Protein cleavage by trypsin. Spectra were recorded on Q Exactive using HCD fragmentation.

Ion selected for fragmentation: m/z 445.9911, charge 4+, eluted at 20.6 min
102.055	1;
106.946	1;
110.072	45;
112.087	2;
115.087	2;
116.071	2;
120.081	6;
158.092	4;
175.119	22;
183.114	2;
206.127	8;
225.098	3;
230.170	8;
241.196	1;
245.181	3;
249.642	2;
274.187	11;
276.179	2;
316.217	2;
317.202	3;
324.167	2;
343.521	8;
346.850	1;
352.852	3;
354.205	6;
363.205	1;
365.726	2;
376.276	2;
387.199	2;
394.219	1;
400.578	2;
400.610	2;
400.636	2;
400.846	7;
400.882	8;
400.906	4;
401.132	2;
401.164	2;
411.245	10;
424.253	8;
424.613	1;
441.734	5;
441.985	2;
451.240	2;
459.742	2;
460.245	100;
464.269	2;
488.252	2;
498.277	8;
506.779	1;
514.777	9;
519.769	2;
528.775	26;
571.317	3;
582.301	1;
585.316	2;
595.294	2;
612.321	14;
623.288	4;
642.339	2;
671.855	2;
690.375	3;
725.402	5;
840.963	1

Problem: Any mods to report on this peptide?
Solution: Yes. To be listed: a TMT 6/10/11-plex tag on the N-terminus.

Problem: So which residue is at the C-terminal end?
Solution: The residue is arginine (R).

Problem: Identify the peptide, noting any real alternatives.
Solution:
1) (+229.16)-SFSRPDHLNSHVR, 99%

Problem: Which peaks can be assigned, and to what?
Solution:
* 110.072 = Imm-H
* 112.087 = Imm-R-NH3
* 120.081 = Imm-F
* 158.092 = y1-NH3
* 175.119 = y1
* 206.127 = y3++
* 225.098 = internal SH
* 230.170 = whole tag
* 249.642 = y4++
* 274.187 = y2
* 317.202 = b1
* 324.167 = internal SHV
* 352.852 = b7+++
* 354.205 = b4++
* 363.205 = y6++
* 394.219 = y3-NH3
* 411.245 = y3
* 441.734 = prec-NH3++++
* 441.985 = prec-NH3++++ isotope
* 451.240 = b6-H2O++
* 460.245 = b6++
* 464.269 = b2
* 498.277 = y4
* 519.769 = b7-H2O++
* 528.775 = b7++
* 585.316 = b8++
* 595.294 = y5-NH3
* 612.321 = y5
* 642.339 = b9++
* 690.375 = b4-NH3
* 725.402 = y6